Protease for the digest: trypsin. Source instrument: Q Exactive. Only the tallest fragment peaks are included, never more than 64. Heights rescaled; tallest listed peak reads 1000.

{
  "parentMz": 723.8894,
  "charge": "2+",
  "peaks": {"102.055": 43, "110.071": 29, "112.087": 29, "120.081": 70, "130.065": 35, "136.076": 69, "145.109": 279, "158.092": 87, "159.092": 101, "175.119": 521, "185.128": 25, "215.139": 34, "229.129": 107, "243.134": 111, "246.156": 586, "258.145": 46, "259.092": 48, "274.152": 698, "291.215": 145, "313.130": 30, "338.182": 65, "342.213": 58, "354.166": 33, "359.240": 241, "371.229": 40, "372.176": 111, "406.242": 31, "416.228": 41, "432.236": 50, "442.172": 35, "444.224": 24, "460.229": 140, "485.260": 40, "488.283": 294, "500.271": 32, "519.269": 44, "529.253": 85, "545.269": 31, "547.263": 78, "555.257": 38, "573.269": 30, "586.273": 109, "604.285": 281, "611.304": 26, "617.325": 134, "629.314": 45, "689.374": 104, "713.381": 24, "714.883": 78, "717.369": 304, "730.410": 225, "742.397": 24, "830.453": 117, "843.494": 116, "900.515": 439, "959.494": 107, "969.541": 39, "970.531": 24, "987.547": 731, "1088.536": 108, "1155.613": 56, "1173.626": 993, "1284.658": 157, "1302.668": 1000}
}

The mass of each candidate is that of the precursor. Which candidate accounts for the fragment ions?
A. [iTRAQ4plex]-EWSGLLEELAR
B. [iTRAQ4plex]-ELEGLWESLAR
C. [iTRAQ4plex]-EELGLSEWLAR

Answer: A
The b and y ions that match come to 18 for A, 6 for B and 6 for C.

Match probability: 0.99
Peak annotations: {"102.055": "Imm-E", "112.087": "Imm-R-NH3", "145.109": "cleaved tag", "158.092": "y1-NH3", "159.092": "Imm-W", "175.119": "y1", "185.128": "internal-LA", "215.139": "internal-LE-CO", "229.129": "y2-NH3", "243.134": "internal-LE", "246.156": "y2", "258.145": "internal-SGL", "259.092": "internal-EE", "274.152": "b1", "342.213": "y3-NH3", "354.166": "internal-LEE-H2O", "359.240": "y3", "371.229": "internal-SGLL", "372.176": "internal-LEE", "432.236": "a2", "444.224": "internal-WSGL", "460.229": "b2", "485.260": "internal-LLEE", "488.283": "y4", "519.269": "a3", "529.253": "b3-H2O", "547.263": "b3", "586.273": "b4-H2O", "604.285": "b4", "617.325": "y5", "689.374": "a5", "713.381": "y6-NH3", "714.883": "parent-H2O²⁺", "717.369": "b5", "730.410": "y6", "830.453": "b6", "843.494": "y7", "900.515": "y8", "959.494": "b7", "969.541": "y9-H2O", "987.547": "y9", "1088.536": "b8", "1155.613": "y10-H2O", "1173.626": "y10"}